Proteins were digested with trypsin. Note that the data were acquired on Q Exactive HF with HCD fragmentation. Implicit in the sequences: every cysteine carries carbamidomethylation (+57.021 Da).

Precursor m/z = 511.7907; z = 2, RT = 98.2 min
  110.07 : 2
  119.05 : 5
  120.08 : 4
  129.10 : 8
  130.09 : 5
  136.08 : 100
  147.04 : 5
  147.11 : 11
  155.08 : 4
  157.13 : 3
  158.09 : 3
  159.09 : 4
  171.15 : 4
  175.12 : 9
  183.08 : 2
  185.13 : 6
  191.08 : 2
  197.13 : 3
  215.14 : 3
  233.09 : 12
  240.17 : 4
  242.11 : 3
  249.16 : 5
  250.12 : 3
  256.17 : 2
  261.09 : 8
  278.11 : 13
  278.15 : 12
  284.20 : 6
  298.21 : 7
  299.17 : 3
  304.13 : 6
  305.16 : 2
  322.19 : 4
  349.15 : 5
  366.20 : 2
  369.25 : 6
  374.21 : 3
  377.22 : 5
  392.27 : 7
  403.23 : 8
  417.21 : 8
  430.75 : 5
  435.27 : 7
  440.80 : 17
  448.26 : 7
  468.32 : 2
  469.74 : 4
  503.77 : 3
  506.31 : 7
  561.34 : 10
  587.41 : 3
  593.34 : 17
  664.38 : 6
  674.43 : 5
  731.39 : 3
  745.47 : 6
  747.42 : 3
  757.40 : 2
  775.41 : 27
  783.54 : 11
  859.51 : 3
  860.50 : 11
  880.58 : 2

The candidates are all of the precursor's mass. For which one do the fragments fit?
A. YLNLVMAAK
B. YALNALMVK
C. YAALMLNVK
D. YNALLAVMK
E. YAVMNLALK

YNALLAVMK, candidate D. How many b and y ions does each candidate match? 2 for A, 4 for B, 2 for C, 10 for D and 2 for E.

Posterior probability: 99%
Identified fragments: 129.10 = y1-H2O, 130.09 = y1-NH3, 136.08 = immonium Y, 147.11 = y1, 157.13 = AL-CO internal, 185.13 = AL internal, 250.12 = a2, 261.09 = b2-NH3, 278.11 = b2, 278.15 = y2, 284.20 = LAV internal, 298.21 = ALL internal, 299.17 = NAL internal, 349.15 = b3, 369.25 = ALLA internal, 377.22 = y3, 448.26 = y4, 561.34 = y5, 674.43 = y6, 745.47 = y7, 859.51 = y8